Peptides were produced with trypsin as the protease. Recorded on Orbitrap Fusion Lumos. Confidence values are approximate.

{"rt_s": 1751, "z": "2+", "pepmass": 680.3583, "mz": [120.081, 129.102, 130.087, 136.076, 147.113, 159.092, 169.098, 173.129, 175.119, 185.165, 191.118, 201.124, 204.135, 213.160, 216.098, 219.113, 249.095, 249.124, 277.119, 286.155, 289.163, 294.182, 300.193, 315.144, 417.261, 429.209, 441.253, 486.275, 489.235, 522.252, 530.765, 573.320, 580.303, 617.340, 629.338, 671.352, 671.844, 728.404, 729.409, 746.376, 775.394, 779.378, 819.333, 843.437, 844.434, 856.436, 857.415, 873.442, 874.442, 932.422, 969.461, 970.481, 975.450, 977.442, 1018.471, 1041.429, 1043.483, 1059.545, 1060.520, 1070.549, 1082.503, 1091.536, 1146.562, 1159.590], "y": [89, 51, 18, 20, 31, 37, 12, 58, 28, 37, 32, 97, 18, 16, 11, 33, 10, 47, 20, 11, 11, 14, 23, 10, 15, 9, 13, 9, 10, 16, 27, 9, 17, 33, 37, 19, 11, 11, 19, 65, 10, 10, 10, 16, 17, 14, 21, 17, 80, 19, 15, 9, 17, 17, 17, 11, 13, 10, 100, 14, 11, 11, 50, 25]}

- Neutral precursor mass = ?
  (m/z − 1.00728) × 2 = 1358.702 Da.

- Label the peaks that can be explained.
  y1-H2O 129.102, y1-NH3 130.087, y1 147.113, Imm-W 159.092, a2 173.129, LV-CO internal 185.165, b2 201.124, LV internal 213.160, VW internal 286.155, b3 300.193, WQ internal 315.144, y3 417.261, y7-NH3 2+ 429.209, b4 486.275, y8-NH3 2+ 522.252, y8 2+ 530.765, y9 2+ 580.303, y5 617.340, precursor-H2O 2+ 671.352, precursor-NH3 2+ 671.844, y6 746.376, y7-H2O 856.436, y7-NH3 857.415, y7 874.442, y8-NH3 1043.483, y8 1060.520, y9 1159.590

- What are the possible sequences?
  {"SLVWQEAENRK": "99%"}

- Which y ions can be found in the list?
  y1, y3, y5, y6, y7, y8 and y9.

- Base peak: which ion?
  The peak at m/z 1060.520 comes from y8, that is, the last 8 residues (WQEAENRK), charge 1+.

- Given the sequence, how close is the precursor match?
  With a calculated m/z of 680.3544, the error comes to +5.7 ppm.

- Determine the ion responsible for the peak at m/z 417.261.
  The peak at m/z 417.261 is assigned to y3, which represents the last 3 residues (NRK), charge 1+.